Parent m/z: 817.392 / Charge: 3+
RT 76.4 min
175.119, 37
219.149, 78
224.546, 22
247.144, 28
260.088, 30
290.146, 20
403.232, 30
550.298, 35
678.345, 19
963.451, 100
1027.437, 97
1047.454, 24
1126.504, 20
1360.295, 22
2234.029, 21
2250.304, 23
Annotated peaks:
175.119: y1
290.146: y2
403.232: y3
550.298: y4
678.345: y5
1027.437: y8
1126.504: y9
247.144: b2
963.451: y8-CH4SO
219.149: a2
260.088: internal SGD
First choice: VFLDSSVIGFSGDVSDM(ox)QFLDR
Estimated probability: 90%
Explained intensity: 81%
Backbone bonds with an ion: 8 of 21
From protein: Proteasome subunit beta (SMACR_00313, A0A8S9A878)
Protein's organism: Sordaria macrospora
Order not shown by the fragments: V1-F2, L3-D13, S15-M17

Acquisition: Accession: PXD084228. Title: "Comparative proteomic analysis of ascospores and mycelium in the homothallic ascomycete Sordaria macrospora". The biological source of the sample is Sordaria macrospora. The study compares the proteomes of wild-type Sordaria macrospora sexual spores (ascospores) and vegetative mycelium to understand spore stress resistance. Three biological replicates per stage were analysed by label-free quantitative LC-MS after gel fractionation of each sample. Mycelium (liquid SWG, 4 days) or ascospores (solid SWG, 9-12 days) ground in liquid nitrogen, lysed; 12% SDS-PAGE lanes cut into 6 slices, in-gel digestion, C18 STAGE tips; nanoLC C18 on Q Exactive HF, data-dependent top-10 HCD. Sample conditions: genotype: wild type; medium: SWG medium. The digest was prepared with trypsin. Instrument used: Q Exactive HF. Fragmentation used: HCD.